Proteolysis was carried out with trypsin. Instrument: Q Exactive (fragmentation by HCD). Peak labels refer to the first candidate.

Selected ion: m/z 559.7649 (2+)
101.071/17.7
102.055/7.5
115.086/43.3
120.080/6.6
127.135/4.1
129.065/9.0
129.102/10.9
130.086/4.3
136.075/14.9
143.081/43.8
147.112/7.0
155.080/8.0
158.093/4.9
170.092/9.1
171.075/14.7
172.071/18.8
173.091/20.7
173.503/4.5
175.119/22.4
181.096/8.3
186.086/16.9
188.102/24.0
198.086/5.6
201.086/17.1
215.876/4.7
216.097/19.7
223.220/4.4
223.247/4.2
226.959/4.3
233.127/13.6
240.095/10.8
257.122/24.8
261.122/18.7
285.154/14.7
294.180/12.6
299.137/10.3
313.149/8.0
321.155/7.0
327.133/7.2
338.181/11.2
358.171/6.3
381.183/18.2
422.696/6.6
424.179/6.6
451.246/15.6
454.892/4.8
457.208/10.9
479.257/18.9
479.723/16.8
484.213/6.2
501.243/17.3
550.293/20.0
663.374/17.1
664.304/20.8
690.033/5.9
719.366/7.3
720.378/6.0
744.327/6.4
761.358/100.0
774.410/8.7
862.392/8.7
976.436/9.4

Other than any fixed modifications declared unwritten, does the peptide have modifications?
Negative.

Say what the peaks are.
115.086 a2, 136.075 immonium Y, 143.081 b2, 158.093 y1-NH3, 175.119 y1, 186.086 AN internal, 188.102 NT-CO internal, 198.086 NT-H2O internal, 216.097 NT internal, 233.127 PY-CO internal, 240.095 b3-NH3, 257.122 b3, 261.122 PY internal, 299.137 YY-CO internal, 313.149 NTP internal, 321.155 y2-NH3, 327.133 YY internal, 338.181 y2, 358.171 b4, 381.183 y5^2, 422.696 y6-H2O^2, 479.723 y7-H2O^2, 484.213 y3-NH3, 501.243 y3, 664.304 y4, 744.327 y5-NH3, 761.358 y5

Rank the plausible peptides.
AANTPYYYR
Reliability: confident, 99%
Lower-ranked matches: none